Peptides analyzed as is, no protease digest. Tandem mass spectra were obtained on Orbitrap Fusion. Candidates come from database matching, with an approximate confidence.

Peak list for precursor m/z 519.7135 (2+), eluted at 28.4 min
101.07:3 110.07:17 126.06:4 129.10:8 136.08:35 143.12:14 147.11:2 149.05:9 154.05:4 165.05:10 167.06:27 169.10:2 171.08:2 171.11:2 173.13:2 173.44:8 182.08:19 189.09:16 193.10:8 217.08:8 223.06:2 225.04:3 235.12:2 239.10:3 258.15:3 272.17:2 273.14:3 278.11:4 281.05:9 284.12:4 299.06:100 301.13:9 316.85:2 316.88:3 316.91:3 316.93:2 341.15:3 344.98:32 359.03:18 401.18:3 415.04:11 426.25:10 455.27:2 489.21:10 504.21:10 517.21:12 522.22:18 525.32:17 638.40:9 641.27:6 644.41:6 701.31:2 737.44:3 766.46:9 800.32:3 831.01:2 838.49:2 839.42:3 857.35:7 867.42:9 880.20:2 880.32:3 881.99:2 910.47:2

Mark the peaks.
* 182.08 = y1 +Y
* 239.10 = y2 +G
* 522.22 = y5 +PAD
* 217.08 = b2 +SE
* 517.21 = b4 +YH
* 800.32 = b7 +PAD
* 857.35 = b8 +G
* 504.21 = y5-H2O
* 641.27 = y6-H2O
* 189.09 = a2
* 489.21 = a4
* 284.12 = PAD internal
* 341.15 = PADG internal
* 110.07 = immonium H
* 136.08 = immonium Y

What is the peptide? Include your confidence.
- SEYHPADGY (confidence 0.99)

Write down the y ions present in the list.
y1, y2 and y5.

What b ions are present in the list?
b2, b4, b7 and b8.